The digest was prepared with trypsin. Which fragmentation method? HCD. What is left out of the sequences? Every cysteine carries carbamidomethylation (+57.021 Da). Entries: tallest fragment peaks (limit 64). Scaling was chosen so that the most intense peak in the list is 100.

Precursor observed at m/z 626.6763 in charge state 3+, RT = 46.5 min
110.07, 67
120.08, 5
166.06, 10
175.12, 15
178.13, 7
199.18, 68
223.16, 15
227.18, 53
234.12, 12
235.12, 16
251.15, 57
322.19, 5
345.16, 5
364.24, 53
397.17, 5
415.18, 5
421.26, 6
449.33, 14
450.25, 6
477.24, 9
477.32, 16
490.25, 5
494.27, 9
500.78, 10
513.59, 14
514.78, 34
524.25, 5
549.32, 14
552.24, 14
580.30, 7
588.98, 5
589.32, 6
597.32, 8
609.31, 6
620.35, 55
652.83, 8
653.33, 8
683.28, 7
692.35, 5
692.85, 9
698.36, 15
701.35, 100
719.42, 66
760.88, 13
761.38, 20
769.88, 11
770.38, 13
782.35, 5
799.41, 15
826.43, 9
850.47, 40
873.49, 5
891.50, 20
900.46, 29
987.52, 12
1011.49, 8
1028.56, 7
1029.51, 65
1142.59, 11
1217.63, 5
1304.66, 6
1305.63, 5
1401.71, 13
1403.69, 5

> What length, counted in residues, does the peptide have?
16 residues in total.

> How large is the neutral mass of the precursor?
It comes to 1877.007 Da, via (m/z − 1.00728) × 3.

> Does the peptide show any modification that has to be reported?
Nope.

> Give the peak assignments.
175.12 [y1 +R], 322.19 [y2 +F], 421.26 [y3 +V], 549.32 [y4 +Q], 620.35 [y5 +A], 719.42 [y6 +V], 850.47 [y7 +M], 987.52 [y8 +H], 494.27 [y8^2+], 1217.63 [y10 +TE], 609.31 [y10^2+], 652.83 [y11^2+ +S], 1401.71 [y12 +P], 701.35 [y12^2+], 769.88 [y13^2+ +H], 513.59 [y13^3+], 826.43 [y14^2+ +L], 588.98 [y15^3+ +L], 227.18 [b2 +IL], 477.32 [b4 +LH], 891.50 [b8], 1028.56 [b9 +H], 514.78 [b9^2+], 580.30 [b10^2+ +M], 692.35 [y12-H2O^2+], 692.85 [y12-NH3^2+], 760.88 [y13-H2O^2+], 873.49 [b8-H2O], 199.18 [a2], 449.33 [a4], 223.16 [internal-LH-CO], 235.12 [internal-HP], 251.15 [internal-LH], 364.24 [internal-LLH], 415.18 [internal-PSTE], 552.24 [internal-PSTEH], 110.07 [Imm-H], 120.08 [Imm-F], 589.32 [y15^3+ isotope], 653.33 [y11^2+ isotope], 761.38 [y13-H2O^2+ isotope], 770.38 [y13^2+ isotope]

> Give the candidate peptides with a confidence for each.
ILLHPSTEHMVAQVFR (0.99)